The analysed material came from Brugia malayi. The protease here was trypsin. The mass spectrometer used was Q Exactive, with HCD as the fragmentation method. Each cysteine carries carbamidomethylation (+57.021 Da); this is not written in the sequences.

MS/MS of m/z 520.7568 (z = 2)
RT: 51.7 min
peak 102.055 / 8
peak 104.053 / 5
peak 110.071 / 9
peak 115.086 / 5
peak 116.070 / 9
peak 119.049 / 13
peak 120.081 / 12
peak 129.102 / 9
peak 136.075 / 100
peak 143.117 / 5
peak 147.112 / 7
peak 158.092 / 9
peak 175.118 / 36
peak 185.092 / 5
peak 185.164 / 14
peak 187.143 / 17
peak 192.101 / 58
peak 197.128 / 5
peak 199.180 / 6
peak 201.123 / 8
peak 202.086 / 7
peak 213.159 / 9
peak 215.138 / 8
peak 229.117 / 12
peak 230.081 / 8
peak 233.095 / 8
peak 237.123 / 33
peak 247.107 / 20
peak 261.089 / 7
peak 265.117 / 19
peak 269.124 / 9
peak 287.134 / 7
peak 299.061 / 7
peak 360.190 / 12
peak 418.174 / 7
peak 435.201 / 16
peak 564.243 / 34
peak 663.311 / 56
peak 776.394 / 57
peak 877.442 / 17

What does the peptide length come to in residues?
Peptide length = 8 residues.

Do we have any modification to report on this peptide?
No, none.

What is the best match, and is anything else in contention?
YTIVEMER
ID confidence: confident

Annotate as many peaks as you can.
136.075 -> imm. Y; 776.394 -> y6; 663.311 -> y5; 175.118 -> y1; 564.243 -> y4; 237.123 -> a2; 247.107 -> b2-H2O; 265.117 -> b2; 187.143 -> internal TI-CO; 877.442 -> y7; 435.201 -> y3; 185.164 -> internal IV-CO; 360.190 -> b3-H2O; 229.117 -> internal VE; 213.159 -> internal IV; 158.092 -> y1-NH3; 201.123 -> internal VE-CO; 102.055 -> imm. E; 233.095 -> internal EM-CO; 215.138 -> internal TI; 287.134 -> y2-NH3; 261.089 -> internal EM; 418.174 -> y3-NH3; 197.128 -> internal TI-H2O; 104.053 -> imm. M

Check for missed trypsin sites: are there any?
No missed sites.

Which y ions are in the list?
y1, y3, y4, y5, y6 and y7.

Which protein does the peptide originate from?
alpha-glucosidase (Bma-atgp-2, A0A0H5SMG8), residues 162 to 169; it is shared, with other genes numbering 1.

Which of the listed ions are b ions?
b2.